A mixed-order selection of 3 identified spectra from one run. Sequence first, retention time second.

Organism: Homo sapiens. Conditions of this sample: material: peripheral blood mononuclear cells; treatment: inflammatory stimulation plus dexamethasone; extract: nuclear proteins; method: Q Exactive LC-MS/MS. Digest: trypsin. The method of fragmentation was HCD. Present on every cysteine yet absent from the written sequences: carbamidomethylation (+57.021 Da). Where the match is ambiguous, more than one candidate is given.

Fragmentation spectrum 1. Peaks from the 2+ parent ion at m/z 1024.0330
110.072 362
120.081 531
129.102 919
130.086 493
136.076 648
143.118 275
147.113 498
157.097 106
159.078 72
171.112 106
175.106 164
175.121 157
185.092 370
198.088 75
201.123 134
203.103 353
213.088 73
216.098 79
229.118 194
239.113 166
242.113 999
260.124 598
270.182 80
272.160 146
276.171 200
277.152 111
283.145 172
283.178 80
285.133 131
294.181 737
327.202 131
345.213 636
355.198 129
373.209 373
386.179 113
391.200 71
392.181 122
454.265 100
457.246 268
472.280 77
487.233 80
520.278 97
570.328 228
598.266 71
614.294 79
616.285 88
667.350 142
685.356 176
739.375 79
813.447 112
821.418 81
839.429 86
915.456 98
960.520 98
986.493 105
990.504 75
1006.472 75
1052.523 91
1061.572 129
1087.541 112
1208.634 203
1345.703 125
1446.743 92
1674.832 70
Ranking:
#1 TTGIVETHFTFKDLYFK (99%)
Peak annotations:
H immonium	110.072
F immonium	120.081
y1-18	129.102
y1-17	130.086
Y immonium	136.076
internal GI-28	143.118
y1	147.113
internal TG	159.078
internal GI	171.112
a2	175.106
b2-18	185.092
internal VE-28	201.123
b2	203.103
internal VE	229.118
internal TH	239.113
b3-18	242.113
b3	260.124
internal GIV	270.182
internal TGI	272.160
y2-18	276.171
y2-17	277.152
internal HF	285.133
y2	294.181
a4	345.213
b4-18	355.198
b4	373.209
internal FKD	391.200
internal DLY	392.181
b5-18	454.265
y3	457.246
b5	472.280
internal THFT	487.233
internal KDLY	520.278
y4	570.328
y5-18	667.350
y5	685.356
b13^2	739.375
y6	813.447
b8-18	821.418
b8	839.429
y7	960.520
b9	986.493
y8	1061.572
b10	1087.541
y9	1208.634
y10	1345.703
y11	1446.743
Retention time: 136.8 min

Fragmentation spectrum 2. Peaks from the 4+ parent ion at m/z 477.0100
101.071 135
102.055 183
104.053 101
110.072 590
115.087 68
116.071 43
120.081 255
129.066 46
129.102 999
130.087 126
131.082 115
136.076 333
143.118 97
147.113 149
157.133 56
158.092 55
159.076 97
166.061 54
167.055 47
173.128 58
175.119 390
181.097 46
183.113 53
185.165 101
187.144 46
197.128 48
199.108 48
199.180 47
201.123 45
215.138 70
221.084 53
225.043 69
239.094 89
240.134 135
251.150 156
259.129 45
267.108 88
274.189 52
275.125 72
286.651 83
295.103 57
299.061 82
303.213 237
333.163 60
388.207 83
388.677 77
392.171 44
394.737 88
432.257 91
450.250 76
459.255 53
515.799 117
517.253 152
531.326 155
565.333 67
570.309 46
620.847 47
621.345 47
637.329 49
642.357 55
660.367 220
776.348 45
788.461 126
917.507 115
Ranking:
#1 IHHEMQVLEKEVEKR (90%)
Peak annotations:
Q immonium	101.071
E immonium	102.055
M immonium	104.053
H immonium	110.072
y1-17	158.092
y1	175.119
b2	251.150
b4^2	259.129
internal HE	267.108
internal HH	275.125
y2	303.213
b3	388.207
b6^2	388.677
y6^2	394.737
y3	432.257
y7-18^2	450.250
y7^2	459.255
y8^2	515.799
b4	517.253
y4	531.326
y9^2	565.333
y10-17^2	620.847
y10-17^2+i	621.345
y5-18	642.357
y5	660.367
b6	776.348
y6	788.461
y7	917.507
Retention time: 13.8 min

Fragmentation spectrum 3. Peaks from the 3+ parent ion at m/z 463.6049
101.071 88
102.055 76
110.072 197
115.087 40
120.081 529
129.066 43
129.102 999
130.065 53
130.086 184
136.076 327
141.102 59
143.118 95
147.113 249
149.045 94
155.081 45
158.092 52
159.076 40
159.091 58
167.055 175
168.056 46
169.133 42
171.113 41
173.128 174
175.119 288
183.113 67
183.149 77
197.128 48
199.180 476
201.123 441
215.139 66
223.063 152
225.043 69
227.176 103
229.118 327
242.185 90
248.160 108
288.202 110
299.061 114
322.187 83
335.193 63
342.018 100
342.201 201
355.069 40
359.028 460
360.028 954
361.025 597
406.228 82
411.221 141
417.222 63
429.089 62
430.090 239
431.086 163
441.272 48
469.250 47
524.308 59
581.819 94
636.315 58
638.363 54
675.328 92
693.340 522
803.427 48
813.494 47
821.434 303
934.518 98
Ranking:
#1 ILDLLKGTEASTK (99%)
Peak annotations:
E immonium	102.055
y1-18	129.102
y1-17	130.086
y1	147.113
a2	199.180
b2	227.176
y2	248.160
y3	335.193
b3	342.201
y4	406.228
y8^2	411.221
y10^2	524.308
y11^2	581.819
y6	636.315
y12^2	638.363
y7-18	675.328
y7	693.340
y8-18	803.427
y8	821.434
y9	934.518
Retention time: 71.0 min